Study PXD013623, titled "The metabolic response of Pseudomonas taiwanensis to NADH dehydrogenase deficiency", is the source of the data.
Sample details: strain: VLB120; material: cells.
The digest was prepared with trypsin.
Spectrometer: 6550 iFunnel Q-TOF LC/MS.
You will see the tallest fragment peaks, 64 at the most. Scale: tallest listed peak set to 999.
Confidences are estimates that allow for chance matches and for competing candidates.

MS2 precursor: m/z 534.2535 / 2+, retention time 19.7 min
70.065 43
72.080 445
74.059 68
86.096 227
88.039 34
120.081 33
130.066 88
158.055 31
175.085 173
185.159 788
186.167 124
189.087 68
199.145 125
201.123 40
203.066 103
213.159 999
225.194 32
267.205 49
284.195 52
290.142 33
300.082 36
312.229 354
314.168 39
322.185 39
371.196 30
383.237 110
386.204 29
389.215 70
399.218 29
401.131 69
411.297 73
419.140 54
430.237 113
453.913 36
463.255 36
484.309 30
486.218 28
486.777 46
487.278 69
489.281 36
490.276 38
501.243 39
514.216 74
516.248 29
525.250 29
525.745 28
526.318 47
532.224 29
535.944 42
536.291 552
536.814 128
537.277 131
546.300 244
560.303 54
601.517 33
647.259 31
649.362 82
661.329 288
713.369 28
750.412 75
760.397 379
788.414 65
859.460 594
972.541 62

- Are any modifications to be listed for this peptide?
  No.

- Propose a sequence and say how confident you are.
  DSDTLFVDR
Estimated confidence: 99%

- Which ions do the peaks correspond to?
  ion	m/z
Imm-V	72.08
Imm-T	74.06
Imm-L/I	86.10
a1	88.04
Imm-F	120.08
b2	203.07
y2	290.14
b3-H2O	300.08
y3	389.22
b4-H2O	401.13
b4	419.14
b5-H2O	514.22
p-H2O 2+	525.25
p-NH3 2+	525.75
b5	532.22
y4	536.29
y5	649.36
y6	750.41